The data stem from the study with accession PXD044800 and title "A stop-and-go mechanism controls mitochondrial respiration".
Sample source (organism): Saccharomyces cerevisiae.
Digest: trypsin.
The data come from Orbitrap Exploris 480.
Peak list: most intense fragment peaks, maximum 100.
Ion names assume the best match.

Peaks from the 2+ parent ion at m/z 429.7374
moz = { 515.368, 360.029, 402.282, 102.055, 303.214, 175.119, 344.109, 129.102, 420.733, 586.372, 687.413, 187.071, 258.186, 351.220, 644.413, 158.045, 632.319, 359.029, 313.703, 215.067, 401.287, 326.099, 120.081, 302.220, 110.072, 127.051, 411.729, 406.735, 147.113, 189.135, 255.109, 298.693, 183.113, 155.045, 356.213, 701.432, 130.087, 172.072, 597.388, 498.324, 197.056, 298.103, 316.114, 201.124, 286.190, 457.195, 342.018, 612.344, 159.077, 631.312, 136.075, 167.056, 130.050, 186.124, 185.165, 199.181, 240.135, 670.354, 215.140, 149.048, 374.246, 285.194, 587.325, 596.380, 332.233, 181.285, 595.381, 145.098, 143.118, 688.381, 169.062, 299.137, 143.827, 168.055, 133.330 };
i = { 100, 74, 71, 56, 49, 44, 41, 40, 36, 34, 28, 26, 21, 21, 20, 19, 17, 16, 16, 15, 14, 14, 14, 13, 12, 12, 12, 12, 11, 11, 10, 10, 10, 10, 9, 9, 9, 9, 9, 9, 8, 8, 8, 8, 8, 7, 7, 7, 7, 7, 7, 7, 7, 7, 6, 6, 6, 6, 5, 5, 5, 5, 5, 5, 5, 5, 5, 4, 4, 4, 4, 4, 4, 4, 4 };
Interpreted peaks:
175.12 y1 +R
303.21 y2 +K
402.28 y3 +V
515.37 y4 +L
258.19 y4(2+)
644.41 y5 +E
701.43 y6 +G
351.22 y6(2+)
158.05 b1 +[Formyl]-E
215.07 b2 +G
344.11 b3 +E
457.20 b4 +L
286.19 y2-NH3
313.70 y5-H2O(2+)
197.06 b2-H2O
326.10 b3-H2O
130.05 a1
187.07 a2
316.11 a3
420.73 precursor-H2O(2+)
102.06 immonium E
Top hit: [Formyl]-EGELVKR [0.90]
Modified residues: formylation on the N-terminus | Chemical formula: C36H63N11O13 | Theoretical neutral mass: 857.4607 Da | Bonds covered: 6 of 6 | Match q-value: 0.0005 | Observed mass: 857.460 Da | Order taken from the database: none